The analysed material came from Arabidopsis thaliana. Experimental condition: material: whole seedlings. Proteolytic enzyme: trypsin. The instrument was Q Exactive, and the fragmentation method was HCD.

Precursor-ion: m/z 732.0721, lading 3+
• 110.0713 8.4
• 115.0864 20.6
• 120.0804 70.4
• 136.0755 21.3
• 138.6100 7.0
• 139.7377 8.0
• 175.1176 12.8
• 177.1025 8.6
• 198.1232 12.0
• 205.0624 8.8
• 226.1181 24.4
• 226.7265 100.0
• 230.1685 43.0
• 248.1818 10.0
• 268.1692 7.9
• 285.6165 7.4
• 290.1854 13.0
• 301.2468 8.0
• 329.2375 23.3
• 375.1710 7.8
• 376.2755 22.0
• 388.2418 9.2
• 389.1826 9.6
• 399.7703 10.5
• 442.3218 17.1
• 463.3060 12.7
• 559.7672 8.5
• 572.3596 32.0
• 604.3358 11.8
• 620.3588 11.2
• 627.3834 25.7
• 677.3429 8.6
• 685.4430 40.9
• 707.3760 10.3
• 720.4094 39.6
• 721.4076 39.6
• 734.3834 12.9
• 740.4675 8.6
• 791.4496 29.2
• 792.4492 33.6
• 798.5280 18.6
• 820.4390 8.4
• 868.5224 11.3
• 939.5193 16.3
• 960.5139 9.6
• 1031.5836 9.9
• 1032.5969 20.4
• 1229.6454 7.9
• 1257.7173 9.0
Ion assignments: 120.0804 (Imm-F), 136.0755 (Imm-Y), 175.1176 (y1), 230.1685 (intact tag), 301.2468 (a1), 329.2375 (b1), 389.1826 (PQY internal), 442.3218 (b2), 627.3834 (y5), 720.4094 (b4), 740.4675 (y6), 791.4496 (b5), 868.5224 (y7), 1031.5836 (y8)
Peptide call: [TMT6plex]-VIYDAFPQYQLPEIIR
Estimated confidence: firm
Alternative assignments: none
PTMs: a TMT 6/10/11-plex tag on the N-terminus | Intensity explained: 36% | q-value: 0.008 | Order not fixed by the main ion series: Y3-D4, F6-Q8, P12-I15